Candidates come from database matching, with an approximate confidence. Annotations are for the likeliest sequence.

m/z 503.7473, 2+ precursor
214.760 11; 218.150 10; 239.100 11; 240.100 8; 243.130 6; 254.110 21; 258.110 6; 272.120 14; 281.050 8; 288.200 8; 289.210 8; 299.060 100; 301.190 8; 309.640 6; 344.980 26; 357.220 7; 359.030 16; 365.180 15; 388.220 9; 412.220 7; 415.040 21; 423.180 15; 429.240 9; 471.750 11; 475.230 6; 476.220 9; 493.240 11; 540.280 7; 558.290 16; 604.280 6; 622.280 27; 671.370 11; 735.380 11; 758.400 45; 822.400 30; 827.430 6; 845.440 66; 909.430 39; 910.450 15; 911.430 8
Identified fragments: no ion series assigned
What it could be: unknown
Measured neutral mass: 1005.480 Da

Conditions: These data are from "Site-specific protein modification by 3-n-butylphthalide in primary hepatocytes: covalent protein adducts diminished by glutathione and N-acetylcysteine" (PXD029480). The sample was sourced from Rattus norvegicus. Digestion was done with trypsin. The data come from Q Exactive HF-X.